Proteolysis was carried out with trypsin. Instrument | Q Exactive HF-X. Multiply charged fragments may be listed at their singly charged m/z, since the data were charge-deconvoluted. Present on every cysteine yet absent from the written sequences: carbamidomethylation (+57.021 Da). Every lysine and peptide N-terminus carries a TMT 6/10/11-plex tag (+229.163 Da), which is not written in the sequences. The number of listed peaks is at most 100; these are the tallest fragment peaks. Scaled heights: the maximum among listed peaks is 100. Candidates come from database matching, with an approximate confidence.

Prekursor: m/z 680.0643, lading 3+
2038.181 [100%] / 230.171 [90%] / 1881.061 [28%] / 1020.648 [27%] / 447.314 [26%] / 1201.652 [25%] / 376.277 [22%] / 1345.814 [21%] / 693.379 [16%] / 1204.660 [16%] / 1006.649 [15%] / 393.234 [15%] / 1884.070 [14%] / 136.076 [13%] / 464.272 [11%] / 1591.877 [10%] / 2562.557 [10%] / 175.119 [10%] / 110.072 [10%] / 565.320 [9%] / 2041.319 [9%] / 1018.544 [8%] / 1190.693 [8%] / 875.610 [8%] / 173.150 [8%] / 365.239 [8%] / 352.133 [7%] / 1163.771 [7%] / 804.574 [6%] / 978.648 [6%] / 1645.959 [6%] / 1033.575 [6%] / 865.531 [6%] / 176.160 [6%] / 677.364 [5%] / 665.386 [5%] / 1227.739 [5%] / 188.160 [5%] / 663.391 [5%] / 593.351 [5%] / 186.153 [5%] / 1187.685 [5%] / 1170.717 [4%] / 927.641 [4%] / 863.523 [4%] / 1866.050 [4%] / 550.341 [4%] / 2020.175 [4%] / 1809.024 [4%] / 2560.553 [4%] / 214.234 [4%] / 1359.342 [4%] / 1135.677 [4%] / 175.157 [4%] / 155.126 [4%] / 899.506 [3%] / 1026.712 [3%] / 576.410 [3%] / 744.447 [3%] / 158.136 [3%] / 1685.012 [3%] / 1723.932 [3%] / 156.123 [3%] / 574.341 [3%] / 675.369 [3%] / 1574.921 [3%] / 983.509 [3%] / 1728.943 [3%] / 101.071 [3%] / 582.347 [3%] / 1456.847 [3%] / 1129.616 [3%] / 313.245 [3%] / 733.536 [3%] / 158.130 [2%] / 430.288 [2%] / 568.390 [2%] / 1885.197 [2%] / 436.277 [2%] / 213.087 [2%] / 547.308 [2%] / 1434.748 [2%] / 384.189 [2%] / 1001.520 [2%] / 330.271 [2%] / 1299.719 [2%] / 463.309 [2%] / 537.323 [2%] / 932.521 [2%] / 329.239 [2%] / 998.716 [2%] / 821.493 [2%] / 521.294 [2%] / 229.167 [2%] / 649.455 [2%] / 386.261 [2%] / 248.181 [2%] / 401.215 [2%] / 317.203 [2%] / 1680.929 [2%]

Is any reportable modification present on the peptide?
No reportable modification.

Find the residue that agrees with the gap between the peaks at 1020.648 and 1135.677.
Difference 115.029, in line with aspartate (D) (residue mass 115.027).

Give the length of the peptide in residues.
The peptide is 12 residues long.

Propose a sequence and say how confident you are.
YATQPLDKTDAK, probability 0.99

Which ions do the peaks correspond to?
101.071 [imm(Q)]; 136.076 [imm(Y)]; 230.171 [intact tag]; 365.239 [a1]; 376.277 [y1]; 393.234 [b1]; 430.288 [y2-NH3]; 436.277 [a2]; 447.314 [y2]; 464.272 [b2]; 537.323 [a3]; 547.308 [b3-H2O]; 565.320 [b3]; 574.341 [int(DKT)]; 663.391 [y4]; 665.386 [a4]; 675.369 [b4-H2O]; 693.379 [b4]; 899.506 [int(PLDKTD)]; 1001.520 [b7-NH3]; 1018.544 [b7]; 1020.648 [y5]; 1135.677 [y6]; 1345.814 [y8]; 1456.847 [y9-NH3]; 1574.921 [y10]; 1591.877 [b10]; 1645.959 [y11]; 2038.181 [p]